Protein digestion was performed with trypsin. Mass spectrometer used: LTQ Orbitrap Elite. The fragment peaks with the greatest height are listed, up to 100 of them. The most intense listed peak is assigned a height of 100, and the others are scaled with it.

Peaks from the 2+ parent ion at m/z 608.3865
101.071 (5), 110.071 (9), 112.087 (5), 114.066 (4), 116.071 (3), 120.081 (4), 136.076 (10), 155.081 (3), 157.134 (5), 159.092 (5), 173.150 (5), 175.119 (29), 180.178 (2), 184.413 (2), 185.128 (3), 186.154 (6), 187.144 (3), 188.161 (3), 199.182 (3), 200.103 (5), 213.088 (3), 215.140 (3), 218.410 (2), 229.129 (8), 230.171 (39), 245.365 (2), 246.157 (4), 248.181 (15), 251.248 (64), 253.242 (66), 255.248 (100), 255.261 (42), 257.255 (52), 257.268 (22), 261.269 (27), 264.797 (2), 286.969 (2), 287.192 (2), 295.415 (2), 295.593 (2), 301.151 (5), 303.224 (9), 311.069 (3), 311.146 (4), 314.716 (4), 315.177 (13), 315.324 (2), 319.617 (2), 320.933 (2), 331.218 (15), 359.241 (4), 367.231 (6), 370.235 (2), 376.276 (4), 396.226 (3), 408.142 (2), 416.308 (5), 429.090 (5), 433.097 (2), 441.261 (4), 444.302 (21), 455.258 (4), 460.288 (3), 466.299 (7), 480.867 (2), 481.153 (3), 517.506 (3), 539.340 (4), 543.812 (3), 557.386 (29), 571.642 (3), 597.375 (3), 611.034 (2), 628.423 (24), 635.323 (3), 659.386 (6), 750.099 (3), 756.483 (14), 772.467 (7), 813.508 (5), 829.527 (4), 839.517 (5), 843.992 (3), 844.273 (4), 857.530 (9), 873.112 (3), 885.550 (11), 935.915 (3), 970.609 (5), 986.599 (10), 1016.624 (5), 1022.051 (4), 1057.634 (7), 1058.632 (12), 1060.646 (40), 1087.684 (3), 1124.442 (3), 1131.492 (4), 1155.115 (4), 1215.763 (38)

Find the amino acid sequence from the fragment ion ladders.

Precursor m/z 608.3865, charge 2+, neutral mass 1214.758 Da.

y series, C-terminal end first, starting from the mass of water plus a proton (19.018):
y1 175.119: +156.101 = R
y2 246.157: +71.038 = A
y3 359.241: +113.084 = L/I
y4 460.288: +101.047 = T
y6 659.386: +199.098 = possibly A + Q
y7 772.467: +113.081 = L/I
y8 885.550: +113.083 = L/I
Subtract the last y ion from the whole peptide (MH+): 330.22 = T with the terminal +229.16

b ions: N-terminus first, starting mass one proton (1.007):
b1 331.218: +330.211 = T with the terminal +229.16
b2 444.302: +113.084 = L/I
b3 557.386: +113.084 = L/I
b4 628.423: +71.037 = A
b5 756.483: +128.060 = Q
b6 857.530: +101.047 = T
b7 970.609: +113.079 = L/I
From the last b ion up to MH+ less water: 227.15 = possibly A + R, or L/I + N, or Q + V

Peptide: (+229.16)-TLLAQTLAR | calculated mass: 1214.755 Da. Note that the steps do not separate L from I.

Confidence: 99%
Ion assignments: y1 = 175.119, y2 = 246.157, y3 = 359.241, y4 = 460.288, y6 = 659.386, y7 = 772.467, y8 = 885.550, b1 = 331.218, b2 = 444.302, b3 = 557.386, b4 = 628.423, b5 = 756.483, b6 = 857.530, b7 = 970.609, y2-NH3 = 229.129, b6-H2O = 839.517, a1 = 303.224, a2 = 416.308, precursor = 1215.763, internal-AQT = 301.151, Q immonium = 101.071, R-NH3 immonium = 112.087, intact tag = 230.171